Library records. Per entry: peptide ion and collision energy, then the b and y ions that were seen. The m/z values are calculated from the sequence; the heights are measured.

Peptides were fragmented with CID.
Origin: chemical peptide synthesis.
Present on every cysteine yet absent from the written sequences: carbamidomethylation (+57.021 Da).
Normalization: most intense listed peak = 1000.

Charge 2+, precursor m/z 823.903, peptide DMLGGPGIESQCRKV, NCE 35
- 247.075  10 "b2"
- 402.282  30 "y3"
- 474.202  20 "b5"
- 538.779  20 "y9^2+"
- 562.313  80 "y4"
- 587.306  230 "y10^2+"
- 615.817  240 "y11^2+"
- 628.276  20 "b7"
- 644.327  440 "y12^2+"
- 690.372  60 "y5"
- 701.316  360 "b13^2+"
- 741.360  50 "b8"
- 765.364  80 "b14^2+"
- 766.390  1000 "y14^2+"
- 777.404  360 "y6"
- 870.403  30 "b9"
- 906.446  410 "y7"
- 1019.530  70 "y8"
- 1076.552  60 "y9"
- 1173.604  210 "y10"
- 1230.626  70 "y11"
- 1287.647  180 "y12"
- 1400.731  20 "y13"
- 1401.625  40 "b13"

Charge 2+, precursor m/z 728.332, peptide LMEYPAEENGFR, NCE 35
- 245.132  80 "b2"
- 374.174  150 "b3"
- 379.209  20 "y3"
- 460.217  130 "y8^2+"
- 493.252  40 "y4"
- 537.238  220 "b4"
- 541.749  90 "y9^2+"
- 606.270  80 "y10^2+"
- 622.294  80 "y5"
- 634.291  30 "b5"
- 671.790  40 "y11^2+"
- 705.328  70 "b6"
- 751.337  30 "y6"
- 822.374  40 "y7"
- 834.370  40 "b7"
- 919.427  1000 "y8"
- 963.413  20 "b8"
- 1077.456  10 "b9"
- 1082.490  210 "y9"
- 1211.533  150 "y10"
- 1281.546  20 "b11"

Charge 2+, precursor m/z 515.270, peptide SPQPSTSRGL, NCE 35
- 185.092  40 "b2"
- 189.123  20 "y2"
- 310.672  20 "y6^2+"
- 313.151  60 "b3"
- 345.224  30 "y3"
- 359.198  20 "y7^2+"
- 410.203  10 "b4"
- 421.212  50 "b8^2+"
- 423.227  540 "y8^2+"
- 432.257  110 "y4"
- 449.723  30 "b9^2+"
- 471.754  120 "y9^2+"
- 497.235  130 "b5"
- 533.304  70 "y5"
- 620.336  50 "y6"
- 717.389  1000 "y7"
- 845.448  100 "y8"

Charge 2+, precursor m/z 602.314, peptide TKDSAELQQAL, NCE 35
- 203.139  120 "y2"
- 230.150  90 "b2"
- 331.198  180 "y3"
- 345.177  50 "b3"
- 432.209  60 "b4"
- 437.219  30 "b8^2+"
- 459.256  280 "y4"
- 501.249  200 "b9^2+"
- 503.246  260 "b5"
- 536.767  1000 "b10^2+"
- 551.791  60 "y10^2+"
- 572.340  320 "y5"
- 632.289  490 "b6"
- 701.383  150 "y6"
- 745.373  690 "b7"
- 772.420  100 "y7"
- 859.452  30 "y8"
- 873.431  470 "b8"
- 974.479  130 "y9"
- 1001.490  310 "b9"
- 1072.527  70 "b10"

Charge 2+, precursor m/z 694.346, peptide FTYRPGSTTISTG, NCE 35
- 249.123  29 "b2"
- 264.119  147 "y3"
- 377.203  44 "y4"
- 412.187  15 "b3"
- 478.251  59 "y5"
- 488.757  29 "y10^2+"
- 506.248  88 "b9^2+"
- 562.790  485 "b10^2+"
- 568.288  412 "b4"
- 570.288  132 "y11^2+"
- 579.298  88 "y6"
- 606.306  765 "b11^2+"
- 620.812  74 "y12^2+"
- 656.830  529 "b12^2+"
- 665.341  44 "b5"
- 666.330  88 "y7"
- 722.362  44 "b6"
- 723.352  15 "y8"
- 809.394  118 "b7"
- 820.405  427 "y9"
- 910.442  59 "b8"
- 976.506  103 "y10"
- 1011.489  132 "b9"
- 1124.573  1000 "b10"
- 1139.569  74 "y11"
- 1211.605  235 "b11"